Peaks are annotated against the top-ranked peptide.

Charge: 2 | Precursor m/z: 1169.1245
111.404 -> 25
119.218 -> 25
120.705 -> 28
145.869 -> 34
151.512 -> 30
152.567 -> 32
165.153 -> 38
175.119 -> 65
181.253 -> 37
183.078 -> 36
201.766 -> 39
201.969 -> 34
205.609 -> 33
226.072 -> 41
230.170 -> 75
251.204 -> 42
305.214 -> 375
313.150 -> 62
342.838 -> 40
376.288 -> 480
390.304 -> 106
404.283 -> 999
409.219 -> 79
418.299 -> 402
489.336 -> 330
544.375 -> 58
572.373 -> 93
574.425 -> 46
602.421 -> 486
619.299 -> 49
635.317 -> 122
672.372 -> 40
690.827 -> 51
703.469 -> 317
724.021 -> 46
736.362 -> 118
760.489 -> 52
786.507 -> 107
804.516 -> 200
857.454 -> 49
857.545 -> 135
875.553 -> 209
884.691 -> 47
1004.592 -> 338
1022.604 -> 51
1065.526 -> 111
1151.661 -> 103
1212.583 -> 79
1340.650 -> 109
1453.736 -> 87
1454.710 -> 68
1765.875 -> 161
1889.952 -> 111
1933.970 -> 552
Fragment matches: y1+ = 175.119, y3+ = 409.219, y5+ = 635.317, y6+ = 736.362, y9+ = 1065.526, y10+ = 1212.583, y11+ = 1340.650, y12+ = 1453.736, y15+ = 1765.875, y17+ = 1933.970, b1+ = 404.283, b3+ = 572.373, a1+ = 376.288, a3+ = 544.375, int. PTN = 313.150, cleaved tag = 305.214
Interpretation: [+304.2071]-VPAPTNLQFTEVTPESFR
Certainty: firm, 99%
Calculated mass: 2336.2337 Da
Precursor mass error: +0.3 ppm
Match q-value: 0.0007
Organism: Mus musculus
Observed mass: 2336.234 Da

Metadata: The sample is from Mus musculus. Sample details: strain: C57BL/6J; genotype: wild type; mixed in run: ages 6, 15, 24 and 30 months. Enzyme: trypsin. Recorded on Orbitrap Fusion Lumos.